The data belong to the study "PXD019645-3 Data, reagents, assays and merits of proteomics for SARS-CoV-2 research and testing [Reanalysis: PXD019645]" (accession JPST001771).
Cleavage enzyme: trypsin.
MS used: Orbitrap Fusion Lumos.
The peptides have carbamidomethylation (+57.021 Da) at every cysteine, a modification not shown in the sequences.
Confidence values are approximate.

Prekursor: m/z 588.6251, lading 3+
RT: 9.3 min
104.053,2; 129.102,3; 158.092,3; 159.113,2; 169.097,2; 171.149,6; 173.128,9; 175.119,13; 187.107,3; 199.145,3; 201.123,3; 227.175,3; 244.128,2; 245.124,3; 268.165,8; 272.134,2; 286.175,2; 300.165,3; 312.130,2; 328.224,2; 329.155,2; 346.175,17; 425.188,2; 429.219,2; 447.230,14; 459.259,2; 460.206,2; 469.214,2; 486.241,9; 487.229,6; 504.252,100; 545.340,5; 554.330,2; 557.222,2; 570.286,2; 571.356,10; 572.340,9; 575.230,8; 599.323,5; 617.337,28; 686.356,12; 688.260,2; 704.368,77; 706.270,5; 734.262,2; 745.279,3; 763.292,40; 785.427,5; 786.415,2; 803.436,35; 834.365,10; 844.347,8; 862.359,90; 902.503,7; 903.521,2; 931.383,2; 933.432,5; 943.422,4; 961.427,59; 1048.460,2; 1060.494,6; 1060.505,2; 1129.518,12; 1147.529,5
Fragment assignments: 104.053 (imm. M), 158.092 (y1-NH3), 159.113 (VS-CO internal), 169.097 (VS-H2O internal), 171.149 (VV-CO internal), 173.128 (SL-CO internal), 175.119 (y1), 187.107 (VS internal), 199.145 (VV internal), 201.123 (SL internal), 244.128 (b2), 268.165 (VVS-H2O internal), 272.134 (y2-NH3), 286.175 (VVS internal), 300.165 (y6-H2O²⁺), 329.155 (y3-NH3), 429.219 (y4-H2O), 447.230 (y4), 460.206 (b4), 486.241 (y5-H2O), 487.229 (y5-NH3), 504.252 (y5), 557.222 (b5-H2O), 575.230 (b5), 599.323 (y6-H2O), 617.337 (y6), 686.356 (y7-H2O), 688.260 (b6-H2O), 704.368 (y7), 706.270 (b6), 745.279 (b7-H2O), 763.292 (b7), 785.427 (y8-H2O), 786.415 (y8-NH3), 803.436 (y8), 834.365 (a8), 844.347 (b8-H2O), 862.359 (b8), 902.503 (y9), 933.432 (a9), 943.422 (b9-H2O), 961.427 (b9), 1060.494 (b10), 1129.518 (b11-H2O), 1147.529 (b11)
Peptide call: KDSEDMGVVVSLGTGNR
Certainty: near certain, 99%
Elemental formula: C71H122N22O28S
Precursor mass error: +0.9 ppm
Neutral mass: 1762.853 Da
Stretches of unproven order: K1-D2, S3-E4, T14-N16